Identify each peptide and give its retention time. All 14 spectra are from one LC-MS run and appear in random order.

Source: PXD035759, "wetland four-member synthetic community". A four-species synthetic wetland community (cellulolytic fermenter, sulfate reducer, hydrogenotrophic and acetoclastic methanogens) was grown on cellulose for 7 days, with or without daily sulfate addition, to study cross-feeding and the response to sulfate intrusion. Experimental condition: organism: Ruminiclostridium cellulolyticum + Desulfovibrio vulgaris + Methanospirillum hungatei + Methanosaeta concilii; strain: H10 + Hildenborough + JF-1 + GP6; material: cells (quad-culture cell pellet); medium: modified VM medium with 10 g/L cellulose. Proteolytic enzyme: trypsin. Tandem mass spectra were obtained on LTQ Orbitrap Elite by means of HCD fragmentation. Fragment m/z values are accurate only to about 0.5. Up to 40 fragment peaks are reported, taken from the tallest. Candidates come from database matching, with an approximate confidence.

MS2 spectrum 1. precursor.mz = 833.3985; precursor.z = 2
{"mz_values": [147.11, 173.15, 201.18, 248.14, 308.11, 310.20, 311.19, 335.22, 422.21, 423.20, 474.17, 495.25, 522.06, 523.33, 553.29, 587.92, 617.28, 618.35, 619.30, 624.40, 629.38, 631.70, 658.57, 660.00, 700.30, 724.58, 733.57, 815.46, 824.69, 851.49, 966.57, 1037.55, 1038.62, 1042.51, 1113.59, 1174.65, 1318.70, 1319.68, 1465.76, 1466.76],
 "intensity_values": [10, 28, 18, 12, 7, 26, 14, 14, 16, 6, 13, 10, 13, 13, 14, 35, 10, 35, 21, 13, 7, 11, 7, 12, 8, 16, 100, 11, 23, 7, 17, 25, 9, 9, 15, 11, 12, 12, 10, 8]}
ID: TVFGSHADNLAMSSTK
How sure: very high, 99%
Peak assignments: 147.11 y(1) | 173.15 a(2) | 201.18 b(2) | 248.14 y(2) | 335.22 y(3) | 422.21 y(4) | 423.20 y(4) isotope | 474.17 b(5)-18 | 522.06 b(10)^2 | 553.29 y(5) | 587.92 y(11)^2 | 624.40 y(6) | 629.38 b(6) | 660.00 y(13)^2 | 700.30 b(7) | 724.58 y(14)-18^2 | 733.57 y(14)^2 | 815.46 b(8) | 824.69 p-18^2 | 851.49 y(8) | 966.57 y(9) | 1037.55 y(10) | 1038.62 y(10) isotope | 1042.51 b(10) | 1113.59 b(11) | 1174.65 y(11) | 1318.70 y(13) | 1319.68 y(13) isotope | 1465.76 y(14) | 1466.76 y(14) isotope
RT (min): 25.1

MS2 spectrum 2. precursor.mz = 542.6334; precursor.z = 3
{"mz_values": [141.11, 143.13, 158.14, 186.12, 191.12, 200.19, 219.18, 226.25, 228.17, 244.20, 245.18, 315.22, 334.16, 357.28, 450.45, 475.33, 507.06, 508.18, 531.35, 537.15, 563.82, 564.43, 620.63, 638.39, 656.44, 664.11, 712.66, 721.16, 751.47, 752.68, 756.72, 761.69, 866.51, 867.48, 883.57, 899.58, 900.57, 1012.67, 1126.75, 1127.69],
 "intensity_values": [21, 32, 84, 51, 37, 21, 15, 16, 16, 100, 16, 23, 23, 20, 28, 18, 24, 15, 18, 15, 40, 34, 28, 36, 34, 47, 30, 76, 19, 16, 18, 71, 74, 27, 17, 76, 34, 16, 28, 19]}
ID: NANSINIGDELKIPK
How sure: very high, 99%
Peak assignments: 158.14 a(2) | 186.12 b(2) | 226.25 y(2)-18 | 244.20 y(2) | 357.28 y(3) | 450.45 y(8)^2 or b(9)^2 | 507.06 y(9)^2 | 563.82 y(10)^2 | 620.63 y(11)^2 | 664.11 y(12)^2 | 721.16 y(13)^2 | 756.72 y(14)^2 | 899.58 y(8) | 900.57 y(8) isotope | 1012.67 y(9) | 1126.75 y(10) | 1127.69 y(10) isotope
RT (min): 36.9

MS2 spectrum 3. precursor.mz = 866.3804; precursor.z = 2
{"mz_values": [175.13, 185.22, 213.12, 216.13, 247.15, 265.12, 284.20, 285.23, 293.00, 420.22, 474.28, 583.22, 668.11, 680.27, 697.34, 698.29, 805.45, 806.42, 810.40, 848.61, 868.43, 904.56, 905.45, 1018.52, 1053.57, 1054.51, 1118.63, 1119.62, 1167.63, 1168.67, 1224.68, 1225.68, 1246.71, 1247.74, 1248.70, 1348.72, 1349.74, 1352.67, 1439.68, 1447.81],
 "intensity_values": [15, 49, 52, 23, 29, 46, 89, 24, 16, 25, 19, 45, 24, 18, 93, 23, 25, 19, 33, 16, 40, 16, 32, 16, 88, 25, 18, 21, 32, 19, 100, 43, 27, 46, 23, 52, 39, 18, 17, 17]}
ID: EYSQGNWGINYNMR
How sure: very high, 99%
Peak assignments: 175.13 y(1) | 265.12 a(2) | 293.00 b(2) | 420.22 y(3) | 583.22 y(4) | 680.27 y(5)-17 | 697.34 y(5) | 698.29 y(5) isotope | 810.40 y(6) | 1018.52 b(9)-17 | 1053.57 y(8) | 1054.51 y(8) isotope | 1167.63 y(9) | 1168.67 y(9) isotope | 1224.68 y(10) | 1225.68 y(10) isotope | 1352.67 y(11) | 1439.68 y(12)
RT (min): 38.4

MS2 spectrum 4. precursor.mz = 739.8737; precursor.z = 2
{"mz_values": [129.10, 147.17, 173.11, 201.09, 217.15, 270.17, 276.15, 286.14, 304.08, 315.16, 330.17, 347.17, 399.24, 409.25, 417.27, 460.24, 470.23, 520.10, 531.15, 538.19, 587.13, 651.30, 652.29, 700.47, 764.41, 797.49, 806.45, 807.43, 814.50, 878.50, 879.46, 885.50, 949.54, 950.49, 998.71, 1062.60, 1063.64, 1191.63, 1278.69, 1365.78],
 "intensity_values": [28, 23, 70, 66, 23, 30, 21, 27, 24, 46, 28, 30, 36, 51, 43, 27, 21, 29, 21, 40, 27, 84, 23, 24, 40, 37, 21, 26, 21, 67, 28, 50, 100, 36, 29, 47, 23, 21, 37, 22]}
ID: ISSELANILEM[Oxidation]DK
How sure: very high, 99%
Peak assignments: 129.10 y(1)-18 | 147.17 y(1) | 173.11 a(2) | 201.09 b(2) | 270.17 b(3)-18 | 399.24 b(4)-18 | 409.25 y(3) | 417.27 b(4) | 538.19 y(4) | 651.30 y(5) | 652.29 y(5) isotope | 764.41 y(6) | 878.50 y(7) | 879.46 y(7) isotope | 949.54 y(8) | 950.49 y(8) isotope | 1062.60 y(9) | 1063.64 y(9) isotope | 1191.63 y(10) | 1278.69 y(11) | 1365.78 y(12)
RT (min): 44.3

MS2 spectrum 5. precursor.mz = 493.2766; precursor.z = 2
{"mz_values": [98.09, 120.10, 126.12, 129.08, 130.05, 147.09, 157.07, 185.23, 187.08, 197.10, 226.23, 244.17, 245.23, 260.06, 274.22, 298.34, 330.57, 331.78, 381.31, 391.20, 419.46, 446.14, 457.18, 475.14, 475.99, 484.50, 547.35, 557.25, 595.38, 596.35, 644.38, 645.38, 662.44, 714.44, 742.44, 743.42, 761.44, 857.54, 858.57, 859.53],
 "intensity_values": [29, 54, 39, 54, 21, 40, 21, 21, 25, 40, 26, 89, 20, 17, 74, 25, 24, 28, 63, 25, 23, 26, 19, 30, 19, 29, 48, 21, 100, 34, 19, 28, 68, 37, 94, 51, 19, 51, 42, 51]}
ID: [Gln->pyro-Glu]-QLVDRFPK
How sure: very high, 99%
Peak assignments: 120.10 imm. F | 129.08 y(1)-18 | 147.09 y(1) | 197.10 a(2) | 226.23 y(2)-18 | 244.17 y(2) | 274.22 y(4)^2 | 298.34 b(5)^2 | 331.78 y(5)^2 | 381.31 y(6)^2 | 391.20 y(3) | 484.50 p-18^2 | 547.35 y(4) | 595.38 b(5) | 596.35 b(5) isotope | 644.38 y(5)-18 | 645.38 y(5)-17 | 662.44 y(5) | 742.44 b(6) | 743.42 b(6) isotope | 761.44 y(6)
RT (min): 29.2

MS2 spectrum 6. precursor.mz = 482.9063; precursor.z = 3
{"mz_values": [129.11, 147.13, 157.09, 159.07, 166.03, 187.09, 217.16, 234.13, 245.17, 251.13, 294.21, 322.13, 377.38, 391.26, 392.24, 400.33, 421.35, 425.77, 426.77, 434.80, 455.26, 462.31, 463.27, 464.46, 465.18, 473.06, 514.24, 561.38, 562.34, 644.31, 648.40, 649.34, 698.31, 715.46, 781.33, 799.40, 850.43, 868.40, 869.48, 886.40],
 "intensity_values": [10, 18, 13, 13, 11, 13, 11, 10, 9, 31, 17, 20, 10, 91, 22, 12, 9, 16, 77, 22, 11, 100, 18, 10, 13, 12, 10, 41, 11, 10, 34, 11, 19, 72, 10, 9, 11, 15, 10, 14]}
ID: ALHM[Oxidation]GGDTSVAPFK
How sure: very high, 99%
Peak assignments: 129.11 y(1)-18 | 147.13 y(1) | 157.09 a(2) | 294.21 y(2) | 322.13 b(3) | 391.26 y(3) | 392.24 y(3) isotope | 400.33 b(8)^2 | 434.80 b(9)-18^2 | 462.31 y(4) | 463.27 y(4) isotope | 561.38 y(5) | 562.34 y(5) isotope | 648.40 y(6) | 649.34 y(6) isotope | 698.31 b(7) | 781.33 b(8)-18 | 799.40 b(8) | 868.40 b(9)-18 | 869.48 b(9)-18 isotope | 886.40 b(9)
RT (min): 22.1

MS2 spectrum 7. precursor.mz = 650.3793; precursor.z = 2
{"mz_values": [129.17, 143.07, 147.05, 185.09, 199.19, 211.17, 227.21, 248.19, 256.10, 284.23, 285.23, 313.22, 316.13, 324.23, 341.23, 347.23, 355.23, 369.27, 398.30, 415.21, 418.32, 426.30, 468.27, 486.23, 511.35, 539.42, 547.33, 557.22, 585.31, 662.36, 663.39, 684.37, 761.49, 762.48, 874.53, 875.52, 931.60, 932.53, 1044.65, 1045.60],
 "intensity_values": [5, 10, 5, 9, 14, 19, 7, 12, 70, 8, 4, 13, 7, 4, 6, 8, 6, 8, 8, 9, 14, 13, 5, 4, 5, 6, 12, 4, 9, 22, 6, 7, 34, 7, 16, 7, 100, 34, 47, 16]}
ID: AAILGLVDEAVTK
How sure: very high, 99%
Peak assignments: 129.17 y(1)-18 | 143.07 b(2) | 147.05 y(1) | 248.19 y(2) | 256.10 b(3) | 341.23 a(4) | 347.23 y(3) | 369.27 b(4) | 398.30 a(5) | 418.32 y(4) | 426.30 b(5) | 511.35 a(6) | 539.42 b(6) | 547.33 y(5) | 662.36 y(6) | 663.39 y(6) isotope | 761.49 y(7) | 762.48 y(7) isotope | 874.53 y(8) | 875.52 y(8) isotope | 931.60 y(9) | 932.53 y(9) isotope | 1044.65 y(10) | 1045.60 y(10) isotope
RT (min): 47.1

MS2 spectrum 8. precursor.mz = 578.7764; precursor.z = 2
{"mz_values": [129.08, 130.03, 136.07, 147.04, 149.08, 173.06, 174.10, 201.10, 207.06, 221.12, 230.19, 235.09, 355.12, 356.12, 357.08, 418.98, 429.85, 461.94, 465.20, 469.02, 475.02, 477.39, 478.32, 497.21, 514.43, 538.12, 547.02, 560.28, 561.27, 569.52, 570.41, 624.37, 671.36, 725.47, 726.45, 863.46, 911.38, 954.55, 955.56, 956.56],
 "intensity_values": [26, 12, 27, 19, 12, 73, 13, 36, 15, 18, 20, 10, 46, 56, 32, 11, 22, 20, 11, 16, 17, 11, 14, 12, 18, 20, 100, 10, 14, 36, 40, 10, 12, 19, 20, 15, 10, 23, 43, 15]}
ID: YANHTYLM[Oxidation]K
How sure: very high, 99%
Peak assignments: 129.08 y(1)-18 | 147.04 y(1) | 207.06 a(2) | 235.09 b(2) | 461.94 y(7)^2 | 569.52 p-18^2 | 570.41 y(4) | 671.36 y(5) | 863.46 b(7)
RT (min): 14.9

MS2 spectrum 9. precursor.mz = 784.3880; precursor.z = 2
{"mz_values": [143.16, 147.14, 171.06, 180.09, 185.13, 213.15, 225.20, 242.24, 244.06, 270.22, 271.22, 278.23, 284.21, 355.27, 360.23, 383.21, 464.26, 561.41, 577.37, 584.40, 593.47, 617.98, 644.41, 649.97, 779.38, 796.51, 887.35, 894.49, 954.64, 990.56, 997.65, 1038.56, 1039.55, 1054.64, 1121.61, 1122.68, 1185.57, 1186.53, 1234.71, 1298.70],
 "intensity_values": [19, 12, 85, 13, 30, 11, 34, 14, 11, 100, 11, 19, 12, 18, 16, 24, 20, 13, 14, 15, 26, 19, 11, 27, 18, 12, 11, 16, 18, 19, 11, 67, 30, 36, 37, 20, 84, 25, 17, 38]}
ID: VAVIM[Oxidation]GSDSDLSVMK
How sure: very high, 99%
Peak assignments: 143.16 a(2) | 147.14 y(1) | 171.06 b(2) | 242.24 a(3) | 270.22 b(3) | 278.23 y(2) | 355.27 a(4) | 360.23 y(3)-17 | 383.21 b(4) | 464.26 y(4) | 577.37 y(5) | 584.40 y(11)-18^2 | 593.47 y(11)^2 | 649.97 y(12)^2 | 779.38 y(7) | 894.49 y(8) | 1038.56 y(10) | 1039.55 y(10) isotope | 1185.57 y(11) | 1186.53 y(11) isotope | 1298.70 y(12)
RT (min): 33.7

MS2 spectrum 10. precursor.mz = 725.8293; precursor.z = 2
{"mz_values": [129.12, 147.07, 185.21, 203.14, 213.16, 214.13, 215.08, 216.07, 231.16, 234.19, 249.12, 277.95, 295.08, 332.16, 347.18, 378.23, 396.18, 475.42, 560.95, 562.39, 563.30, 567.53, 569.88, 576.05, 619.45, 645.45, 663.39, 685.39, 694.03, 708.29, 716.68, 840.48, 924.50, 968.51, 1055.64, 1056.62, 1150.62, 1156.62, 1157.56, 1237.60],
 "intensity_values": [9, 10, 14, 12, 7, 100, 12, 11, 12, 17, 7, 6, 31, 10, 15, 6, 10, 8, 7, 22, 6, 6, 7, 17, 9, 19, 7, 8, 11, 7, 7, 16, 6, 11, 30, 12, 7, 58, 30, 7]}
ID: FM[Oxidation]TSQDYSQLSK
How sure: very high, 99%
Peak assignments: 129.12 y(1)-18 | 147.07 y(1) | 234.19 y(2) | 295.08 b(2) | 347.18 y(3) | 378.23 b(3)-18 | 396.18 b(3) | 475.42 y(4) | 562.39 y(5) | 563.30 y(5) isotope | 569.88 y(10)-18^2 | 708.29 b(6)-18 | 840.48 y(7) | 968.51 y(8) | 1055.64 y(9) | 1056.62 y(9) isotope | 1156.62 y(10) | 1157.56 y(10) isotope
RT (min): 25.0

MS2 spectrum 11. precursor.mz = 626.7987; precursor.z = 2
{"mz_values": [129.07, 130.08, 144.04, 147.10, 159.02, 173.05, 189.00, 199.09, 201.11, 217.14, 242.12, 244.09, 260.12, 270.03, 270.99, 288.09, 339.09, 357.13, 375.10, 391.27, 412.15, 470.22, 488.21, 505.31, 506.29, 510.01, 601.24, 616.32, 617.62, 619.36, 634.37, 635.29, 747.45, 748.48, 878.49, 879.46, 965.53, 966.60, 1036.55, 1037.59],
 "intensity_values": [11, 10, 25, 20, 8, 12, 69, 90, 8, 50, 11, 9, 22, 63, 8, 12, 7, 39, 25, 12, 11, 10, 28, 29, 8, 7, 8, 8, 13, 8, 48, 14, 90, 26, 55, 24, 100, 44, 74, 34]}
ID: DTASMLENMLK
How sure: very high, 99%
Peak assignments: 129.07 y(1)-18 | 147.10 y(1) | 189.00 a(2) | 199.09 b(2)-18 | 217.14 b(2) | 242.12 y(2)-18 | 260.12 a(3) | 288.09 b(3) | 357.13 b(4)-18 | 375.10 b(4) | 391.27 y(3) | 488.21 b(5)-18 | 505.31 y(4) | 510.01 y(9)-18^2 | 601.24 b(6)-18 | 616.32 y(5)-18 | 619.36 b(6) | 634.37 y(5) | 635.29 y(5) isotope | 747.45 y(6) | 748.48 y(6) isotope | 878.49 y(7) | 879.46 y(7) isotope | 965.53 y(8) | 966.60 y(8) isotope | 1036.55 y(9) | 1037.59 y(9) isotope
RT (min): 50.5

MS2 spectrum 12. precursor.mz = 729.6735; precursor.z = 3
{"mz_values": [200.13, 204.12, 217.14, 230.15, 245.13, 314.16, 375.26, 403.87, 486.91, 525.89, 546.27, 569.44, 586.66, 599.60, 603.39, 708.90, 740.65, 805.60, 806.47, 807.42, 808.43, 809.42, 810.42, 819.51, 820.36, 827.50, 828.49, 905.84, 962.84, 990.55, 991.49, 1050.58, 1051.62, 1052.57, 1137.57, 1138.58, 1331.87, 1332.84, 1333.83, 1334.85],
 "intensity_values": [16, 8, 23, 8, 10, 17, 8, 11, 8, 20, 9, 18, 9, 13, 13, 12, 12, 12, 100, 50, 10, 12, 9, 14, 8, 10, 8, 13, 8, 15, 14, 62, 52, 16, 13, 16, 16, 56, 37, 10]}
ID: AKNPDDVSYM[Oxidation]PFPYNIDGK
How sure: very high, 99%
Peak assignments: 200.13 b(2) | 204.12 y(2) | 314.16 b(3) | 403.87 y(7)^2 | 486.91 b(9)-18^2 | 525.89 y(9)^2 | 546.27 y(5) | 569.44 b(10)^2 | 599.60 y(10)^2 | 806.47 y(7) | 807.42 y(7) isotope | 809.42 b(8)-18 | 827.50 b(8) | 990.55 b(9) | 1050.58 y(9) | 1051.62 y(9) isotope | 1137.57 b(10)
RT (min): 43.0

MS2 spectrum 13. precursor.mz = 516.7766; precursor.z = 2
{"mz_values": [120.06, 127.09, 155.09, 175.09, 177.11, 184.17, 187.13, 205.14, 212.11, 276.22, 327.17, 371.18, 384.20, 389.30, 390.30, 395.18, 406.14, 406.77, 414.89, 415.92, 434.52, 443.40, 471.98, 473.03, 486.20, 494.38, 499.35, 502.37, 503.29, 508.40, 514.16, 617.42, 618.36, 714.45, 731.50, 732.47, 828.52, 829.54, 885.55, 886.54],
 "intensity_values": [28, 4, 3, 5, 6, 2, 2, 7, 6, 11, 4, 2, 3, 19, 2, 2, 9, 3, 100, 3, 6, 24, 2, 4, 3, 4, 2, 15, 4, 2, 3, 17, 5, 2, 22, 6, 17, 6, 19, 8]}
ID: FGPNDLITR
How sure: very high, 99%
Peak assignments: 175.09 y(1) | 177.11 a(2) | 187.13 b(2)-18 | 205.14 b(2) | 276.22 y(2) | 389.30 y(3) | 390.30 y(3) isotope | 414.89 y(7)^2 | 443.40 y(8)^2 | 502.37 y(4) | 514.16 b(5)-17 | 617.42 y(5) | 618.36 y(5) isotope | 714.45 y(6)-17 | 731.50 y(6) | 732.47 y(6) isotope | 828.52 y(7) | 829.54 y(7) isotope | 885.55 y(8) | 886.54 y(8) isotope
RT (min): 32.2

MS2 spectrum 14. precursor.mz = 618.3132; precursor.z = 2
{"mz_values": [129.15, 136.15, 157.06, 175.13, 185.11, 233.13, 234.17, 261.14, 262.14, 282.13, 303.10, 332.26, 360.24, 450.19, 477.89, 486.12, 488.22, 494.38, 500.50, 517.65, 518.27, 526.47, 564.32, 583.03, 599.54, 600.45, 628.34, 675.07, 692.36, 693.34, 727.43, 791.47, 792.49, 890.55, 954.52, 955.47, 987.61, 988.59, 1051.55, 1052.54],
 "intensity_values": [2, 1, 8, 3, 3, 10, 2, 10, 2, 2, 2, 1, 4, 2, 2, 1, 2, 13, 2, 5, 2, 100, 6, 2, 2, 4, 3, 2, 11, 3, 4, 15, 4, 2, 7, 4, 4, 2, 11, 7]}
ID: ALPYVQNM[Oxidation]QR
How sure: very high, 99%
Peak assignments: 136.15 imm. Y | 157.06 y(1)-18 or a(2) | 175.13 y(1) | 185.11 b(2) | 303.10 y(2) | 526.47 y(8)^2 | 564.32 y(4) | 583.03 y(9)^2 | 692.36 y(5) | 693.34 y(5) isotope | 791.47 y(6) | 792.49 y(6) isotope | 954.52 y(7) | 955.47 y(7) isotope | 1051.55 y(8) | 1052.54 y(8) isotope
RT (min): 19.0